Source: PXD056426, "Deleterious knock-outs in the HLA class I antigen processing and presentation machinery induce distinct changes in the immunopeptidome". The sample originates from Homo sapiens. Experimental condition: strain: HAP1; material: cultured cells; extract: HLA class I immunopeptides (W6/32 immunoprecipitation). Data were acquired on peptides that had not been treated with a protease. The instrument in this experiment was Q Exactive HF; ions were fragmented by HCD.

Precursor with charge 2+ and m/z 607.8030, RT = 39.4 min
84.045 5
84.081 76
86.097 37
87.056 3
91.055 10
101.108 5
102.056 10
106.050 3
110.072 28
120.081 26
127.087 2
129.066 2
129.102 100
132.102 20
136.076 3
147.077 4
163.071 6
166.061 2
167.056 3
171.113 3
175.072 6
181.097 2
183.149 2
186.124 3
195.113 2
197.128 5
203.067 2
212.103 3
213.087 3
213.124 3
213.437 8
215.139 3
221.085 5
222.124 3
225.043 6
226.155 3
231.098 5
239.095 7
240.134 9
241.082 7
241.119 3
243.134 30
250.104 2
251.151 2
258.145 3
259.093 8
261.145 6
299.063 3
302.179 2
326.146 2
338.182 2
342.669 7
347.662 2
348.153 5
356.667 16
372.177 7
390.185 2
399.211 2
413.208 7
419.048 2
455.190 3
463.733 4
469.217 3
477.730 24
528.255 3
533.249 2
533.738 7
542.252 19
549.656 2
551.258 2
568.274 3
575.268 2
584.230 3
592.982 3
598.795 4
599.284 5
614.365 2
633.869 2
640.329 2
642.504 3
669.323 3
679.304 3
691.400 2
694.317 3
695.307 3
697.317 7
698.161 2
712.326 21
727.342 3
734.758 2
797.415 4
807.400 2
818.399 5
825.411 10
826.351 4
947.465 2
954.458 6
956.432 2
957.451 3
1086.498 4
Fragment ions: immonium E-H2O (84.045) | immonium K-NH3 (84.081) | immonium L/I (86.097) | a1 (101.108) | immonium E (102.056) | immonium H (110.072) | y1 (132.102) | int ET-H2O (213.087) | int ET (231.098) | b2-H2O (240.134) | int EE-H2O (241.082) | b2-NH3 (241.119) | y2-H2O (243.134) | int HI (251.151) | b2 (258.145) | int EE (259.093) | y2 (261.145) | int TSH (326.146) | int SHI (338.182) | b6-H2O²⁺ (347.662) | b6-NH3²⁺ (348.153) | b6²⁺ (356.667) | y3-H2O (372.177) | y3 (390.185) | b7²⁺ (413.208) | int ETSH (455.190) | b8-NH3²⁺ (469.217) | b8²⁺ (477.730) | b9-H2O²⁺ (533.249) | b9-NH3²⁺ (533.738) | b9²⁺ (542.252) | b5 (575.268) | prec-H2O²⁺ (598.795) | prec-NH3²⁺ (599.284) | y5 (640.329) | b6-H2O (694.317) | b6-NH3 (695.307) | b6 (712.326) | a7 (797.415) | b7-H2O (807.400) | b7 (825.411) | b8 (954.458) | y8 (957.451) | y9 (1086.498)
Proposed sequence: KEETSHIEEL (99%)
PTMs: none
Theoretical neutral mass: 1213.5826 Da
Precursor error: +7.2 ppm
Explained intensity: 58%
Bond coverage: 7 of 9
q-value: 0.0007
Protein: Protein zwilch homolog (ZWILCH, Q9H900)
Order not shown by the fragments: E3-S5